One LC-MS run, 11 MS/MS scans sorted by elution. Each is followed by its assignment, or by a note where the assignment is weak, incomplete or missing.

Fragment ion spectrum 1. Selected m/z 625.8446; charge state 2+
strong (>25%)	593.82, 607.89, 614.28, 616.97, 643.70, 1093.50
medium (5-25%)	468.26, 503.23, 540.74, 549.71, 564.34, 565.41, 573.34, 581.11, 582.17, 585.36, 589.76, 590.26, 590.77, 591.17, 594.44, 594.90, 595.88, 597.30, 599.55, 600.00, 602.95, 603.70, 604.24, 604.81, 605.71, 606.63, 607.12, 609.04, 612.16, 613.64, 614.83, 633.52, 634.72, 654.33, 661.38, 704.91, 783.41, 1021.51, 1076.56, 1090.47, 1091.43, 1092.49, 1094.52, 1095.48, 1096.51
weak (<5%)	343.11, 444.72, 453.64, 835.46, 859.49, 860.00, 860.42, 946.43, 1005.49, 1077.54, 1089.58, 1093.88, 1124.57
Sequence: [TMTpro]-YEHTAVAR (0.90)
Fragment assignments: 616.97 prec-H2O++; 654.33 y6; 597.30 b2; 503.23 b6++; 783.41 y7; 468.26 b1; 1076.56 b7; 1005.49 b6; 1077.54 b7 M+1; 835.46 b4

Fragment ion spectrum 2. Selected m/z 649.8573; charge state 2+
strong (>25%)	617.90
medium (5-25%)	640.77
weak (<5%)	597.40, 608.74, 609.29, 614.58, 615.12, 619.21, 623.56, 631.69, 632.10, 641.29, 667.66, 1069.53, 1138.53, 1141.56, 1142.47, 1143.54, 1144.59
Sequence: [TMTpro]-SQSIGSM[Oxidation]IR (0.55)
Fragment assignments: 640.77 prec-H2O++

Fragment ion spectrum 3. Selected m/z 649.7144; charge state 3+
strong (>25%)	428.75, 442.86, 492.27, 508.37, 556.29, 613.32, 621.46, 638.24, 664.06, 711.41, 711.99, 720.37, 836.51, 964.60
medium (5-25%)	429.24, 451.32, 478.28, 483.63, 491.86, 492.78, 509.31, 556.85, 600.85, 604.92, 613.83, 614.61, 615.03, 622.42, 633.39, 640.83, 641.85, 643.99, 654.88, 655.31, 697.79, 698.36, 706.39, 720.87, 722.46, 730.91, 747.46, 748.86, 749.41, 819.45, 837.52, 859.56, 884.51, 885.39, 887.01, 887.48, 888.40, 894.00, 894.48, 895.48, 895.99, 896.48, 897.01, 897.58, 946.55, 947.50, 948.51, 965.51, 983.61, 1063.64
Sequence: [TMTpro]-TVQNHVQNTLGK[TMTpro] (0.99)
Fragment assignments: 508.37 y2; 442.86 b5++; 556.29 b7++; 492.27 b6++; 964.60 y6; 621.46 y3; 664.06 b9++; 613.32 b8++; 711.41 b10-H2O++; 836.51 y5; 720.37 b10++; 722.46 y4; 654.88 b9-H2O++; 747.46 b4; 884.51 b5; 451.32 y1; 965.51 y6 M+1; 748.86 b11++; 622.42 y3 M+1; 633.39 b3; 837.52 y5 M+1; 509.31 y2 M+1; 983.61 b6; 643.99 prec-H2O+++; 885.39 b5 M+1; 819.45 y5-NH3; 1063.64 y7; 946.55 y6-H2O; 600.85 y8++

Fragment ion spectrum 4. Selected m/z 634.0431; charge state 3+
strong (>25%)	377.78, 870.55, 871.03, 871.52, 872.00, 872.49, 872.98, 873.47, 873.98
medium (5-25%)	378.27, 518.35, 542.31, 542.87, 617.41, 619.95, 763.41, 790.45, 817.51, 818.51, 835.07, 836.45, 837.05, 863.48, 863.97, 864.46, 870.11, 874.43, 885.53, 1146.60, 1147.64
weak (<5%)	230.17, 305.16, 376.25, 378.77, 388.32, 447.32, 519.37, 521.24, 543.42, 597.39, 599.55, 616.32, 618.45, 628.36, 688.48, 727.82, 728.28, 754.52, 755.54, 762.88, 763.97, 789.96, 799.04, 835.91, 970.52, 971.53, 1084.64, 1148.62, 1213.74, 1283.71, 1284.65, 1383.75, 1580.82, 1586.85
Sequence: [TMTpro]-AAAVAELTDK[TMTpro]FR (0.90)
Fragment assignments: 377.78 y3++; 542.31 y6++; 817.51 b6; 863.97 b11++; 763.41 y11++; 617.41 b4; 1146.60 b9; 818.51 b6 M+1; 518.35 b3; 789.96 b10++; 376.25 b1; 618.45 b4 M+1; 970.52 y5; 688.48 b5; 447.32 b2; 754.52 y3; 971.53 y5 M+1; 628.36 prec-H2O+++; 305.16 y2-NH3; 519.37 b3 M+1; 1283.71 y8

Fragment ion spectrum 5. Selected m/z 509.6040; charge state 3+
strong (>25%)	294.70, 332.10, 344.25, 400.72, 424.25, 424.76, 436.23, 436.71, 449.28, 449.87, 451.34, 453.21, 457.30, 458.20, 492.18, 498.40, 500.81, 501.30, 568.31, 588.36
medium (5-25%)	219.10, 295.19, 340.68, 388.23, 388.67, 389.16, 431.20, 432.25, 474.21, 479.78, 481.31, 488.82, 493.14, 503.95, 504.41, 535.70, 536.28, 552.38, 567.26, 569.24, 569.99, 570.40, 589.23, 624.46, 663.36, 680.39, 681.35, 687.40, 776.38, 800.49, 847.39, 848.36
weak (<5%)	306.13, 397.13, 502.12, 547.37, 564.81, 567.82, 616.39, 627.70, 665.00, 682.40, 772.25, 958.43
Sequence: [TMTpro]-EIDNALNFMR (0.99)
Fragment assignments: 453.21 y3; 424.25 b5++; 567.26 y4; 680.39 y5; 776.38 b4; 663.36 y5-NH3; 847.39 b5; 340.68 y5++; 848.36 b5 M+1; 306.13 y2

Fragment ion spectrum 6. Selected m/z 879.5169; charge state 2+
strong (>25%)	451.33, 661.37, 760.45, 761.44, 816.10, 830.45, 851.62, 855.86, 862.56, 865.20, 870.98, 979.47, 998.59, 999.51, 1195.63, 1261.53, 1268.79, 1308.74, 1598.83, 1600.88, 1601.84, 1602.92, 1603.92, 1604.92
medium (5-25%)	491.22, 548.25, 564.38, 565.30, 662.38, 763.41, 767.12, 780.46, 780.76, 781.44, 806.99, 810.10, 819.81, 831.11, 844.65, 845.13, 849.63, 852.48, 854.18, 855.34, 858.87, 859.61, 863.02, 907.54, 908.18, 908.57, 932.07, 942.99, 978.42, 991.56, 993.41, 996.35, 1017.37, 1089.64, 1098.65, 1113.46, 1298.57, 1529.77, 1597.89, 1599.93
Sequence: [TMTpro]-GEGLVFASELK[TMTpro] (0.90)
Fragment assignments: 760.45 b5; 451.33 y1; 661.37 b4; 998.59 y6; 761.44 b5 M+1; 851.62 y5; 978.42 b7; 907.54 b6; 564.38 y2; 491.22 b2; 662.38 b4 M+1; 780.46 y4; 548.25 b3; 763.41 y4-NH3

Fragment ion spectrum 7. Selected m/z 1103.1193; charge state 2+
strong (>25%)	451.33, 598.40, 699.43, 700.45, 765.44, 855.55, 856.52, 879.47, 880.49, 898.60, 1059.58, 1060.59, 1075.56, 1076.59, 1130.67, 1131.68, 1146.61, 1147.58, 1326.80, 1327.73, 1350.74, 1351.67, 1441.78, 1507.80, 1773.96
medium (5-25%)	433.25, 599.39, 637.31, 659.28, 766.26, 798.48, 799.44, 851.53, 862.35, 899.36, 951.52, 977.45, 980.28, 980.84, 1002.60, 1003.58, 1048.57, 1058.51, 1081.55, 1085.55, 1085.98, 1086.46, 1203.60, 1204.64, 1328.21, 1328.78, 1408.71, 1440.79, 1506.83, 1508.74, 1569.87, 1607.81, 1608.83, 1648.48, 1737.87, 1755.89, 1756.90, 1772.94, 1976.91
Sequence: [TMTpro]-QGFQNPVAGFGVTFK[TMTpro] (0.99)
Fragment assignments: 1059.58 y7; 879.47 b5; 1060.59 y7 M+1; 1326.80 y10; 1075.56 b7; 1146.61 b8; 855.55 y5; 699.43 y3; 1076.59 b7 M+1; 1130.67 y8; 856.52 y5 M+1; 765.44 b4; 451.33 y1; 598.40 y2; 1350.74 b10; 700.45 y3 M+1; 1506.83 b12; 1755.89 y14-NH3; 637.31 b3; 1002.60 y6; 433.25 b1; 1737.87 b14-NH3; 1440.79 y11; 1203.60 b9; 599.39 y2 M+1; 1058.51 b7-NH3; 862.35 b5-NH3; 766.26 b4 M+1; 798.48 y4; 1607.81 b13; 851.53 a5; 1772.94 y14; 1756.90 y14-NH3 M+1

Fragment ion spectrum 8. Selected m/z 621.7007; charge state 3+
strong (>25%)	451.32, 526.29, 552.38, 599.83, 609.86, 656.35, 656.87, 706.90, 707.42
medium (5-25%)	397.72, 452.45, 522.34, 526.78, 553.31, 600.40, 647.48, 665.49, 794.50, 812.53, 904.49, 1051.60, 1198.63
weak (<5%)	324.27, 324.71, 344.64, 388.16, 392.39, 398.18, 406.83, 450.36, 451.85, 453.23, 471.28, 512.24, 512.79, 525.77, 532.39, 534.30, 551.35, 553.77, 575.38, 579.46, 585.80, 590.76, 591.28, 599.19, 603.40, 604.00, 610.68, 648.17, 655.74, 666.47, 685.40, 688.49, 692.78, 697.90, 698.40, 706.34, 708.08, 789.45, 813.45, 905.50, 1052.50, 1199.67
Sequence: [TMTpro]-VNGLTDFFLTK[TMTpro] (0.99)
Fragment assignments: 451.32 y1; 706.90 b10++; 599.83 b8++; 552.38 y2; 656.35 b9++; 526.29 b7++; 665.49 y3; 1051.60 b7; 904.49 b6; 647.48 y3-H2O or b9-H2O++; 1198.63 b8; 553.31 y2 M+1; 794.50 y4-H2O; 812.53 y4; 1052.50 b7 M+1; 688.49 b4; 666.47 y3 M+1; 905.50 b6 M+1; 1199.67 b8 M+1; 697.90 b10-H2O++; 406.83 y4++; 575.38 b3; 789.45 b5; 813.45 y4 M+1

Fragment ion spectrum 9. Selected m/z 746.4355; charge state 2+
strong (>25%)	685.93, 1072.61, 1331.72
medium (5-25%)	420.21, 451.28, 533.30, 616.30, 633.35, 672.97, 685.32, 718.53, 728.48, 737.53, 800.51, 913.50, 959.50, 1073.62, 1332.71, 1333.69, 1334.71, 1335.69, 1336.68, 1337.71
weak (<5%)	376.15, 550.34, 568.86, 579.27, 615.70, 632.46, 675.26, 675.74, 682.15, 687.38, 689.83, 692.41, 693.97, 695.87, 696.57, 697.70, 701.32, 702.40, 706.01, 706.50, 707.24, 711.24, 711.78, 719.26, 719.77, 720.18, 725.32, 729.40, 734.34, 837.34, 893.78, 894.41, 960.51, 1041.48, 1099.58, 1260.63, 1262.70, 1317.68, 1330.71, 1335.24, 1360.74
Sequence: [TMTpro]-DLPAVLWFAR (0.99)
Fragment assignments: 1072.61 y9; 420.21 b1; 959.50 y8; 913.50 b6; 533.30 b2; 737.53 prec-H2O++; 1073.62 y9 M+1; 800.51 b5; 701.32 b4; 692.41 y5; 1099.58 b7; 1317.68 b9; 960.51 y8 M+1; 675.26 y5-NH3; 376.15 y3-NH3; 579.27 y4; 702.40 b4 M+1

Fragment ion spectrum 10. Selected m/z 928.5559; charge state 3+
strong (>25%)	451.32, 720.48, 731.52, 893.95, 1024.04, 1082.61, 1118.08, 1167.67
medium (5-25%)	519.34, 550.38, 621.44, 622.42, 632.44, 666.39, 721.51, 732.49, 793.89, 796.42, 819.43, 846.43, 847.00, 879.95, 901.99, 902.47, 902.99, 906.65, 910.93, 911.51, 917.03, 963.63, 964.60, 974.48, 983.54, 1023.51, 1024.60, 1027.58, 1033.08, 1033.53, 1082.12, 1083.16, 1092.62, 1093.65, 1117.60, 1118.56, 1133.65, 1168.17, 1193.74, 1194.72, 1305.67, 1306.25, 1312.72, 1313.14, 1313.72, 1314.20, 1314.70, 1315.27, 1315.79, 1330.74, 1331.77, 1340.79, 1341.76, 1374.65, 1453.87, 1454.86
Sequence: [TMTpro]-VDLVPSLLAQLHTEGSVVAVK[TMTpro] (0.99)
Fragment assignments: 720.48 y4; 1024.04 b17-H2O++ or b17-NH3++; 731.52 b4; 1167.67 b20++; 1082.61 b18++; 451.32 y1; 963.63 y7; 621.44 y3; 911.51 b14++; 1092.62 y8; 1193.74 y9; 550.38 y2; 732.49 b4 M+1; 1330.74 y10; 846.43 b13++; 1033.08 b17++; 1331.77 y10 M+1; 1027.58 y17++; 721.51 y4 M+1; 964.60 y7 M+1; 519.34 b2; 1117.60 b19++; 1133.65 y19++; 622.42 y3 M+1; 1453.87 b11; 983.54 b16++; 1340.79 b10; 1341.76 b10 M+1; 906.65 y6; 901.99 b14-H2O++; 1093.65 y8 M+1; 819.43 y5; 632.44 b3

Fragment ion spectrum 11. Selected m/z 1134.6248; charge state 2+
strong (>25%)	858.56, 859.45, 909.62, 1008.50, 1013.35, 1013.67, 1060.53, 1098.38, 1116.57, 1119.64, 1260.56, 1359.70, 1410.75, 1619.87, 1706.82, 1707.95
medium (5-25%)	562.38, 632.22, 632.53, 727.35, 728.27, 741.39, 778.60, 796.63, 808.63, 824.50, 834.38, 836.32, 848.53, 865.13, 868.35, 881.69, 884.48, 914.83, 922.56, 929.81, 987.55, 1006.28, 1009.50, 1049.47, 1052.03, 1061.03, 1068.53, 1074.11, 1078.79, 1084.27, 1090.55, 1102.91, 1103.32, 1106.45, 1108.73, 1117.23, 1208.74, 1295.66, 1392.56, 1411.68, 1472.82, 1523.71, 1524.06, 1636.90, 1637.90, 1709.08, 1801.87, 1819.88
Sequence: [TMTpro]-GSLSFLVEASDLLAGTLDR (0.99)
Fragment assignments: 858.56 y8; 1260.56 y12; 1008.50 b7; 909.62 b6; 1410.75 b11; 1359.70 y13; 1706.82 y16; 1060.53 y10; 859.45 y8 M+1; 1119.64 b8-H2O; 1619.87 y15; 1208.74 b9; 1819.88 y17; 1472.82 y14; 1411.68 b11 M+1; 1523.71 b12; 1801.87 y17-H2O; 562.38 b3; 1295.66 b10; 1636.90 b13; 796.63 b5; 1637.90 b13 M+1; 1009.50 b7 M+1; 632.53 y6; 778.60 b5-H2O; 727.35 y7-H2O

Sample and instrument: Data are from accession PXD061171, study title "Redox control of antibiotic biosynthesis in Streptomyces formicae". The material is from Streptomyces formicae. Sample details: material: whole-cell biomass; medium: SFM agar; time: 5 days growth. The enzyme used for digestion was trypsin. Peptides were fragmented with CID and the spectra were recorded on Orbitrap Eclipse. Fragment masses are of low resolution, good to about 0.5 m/z.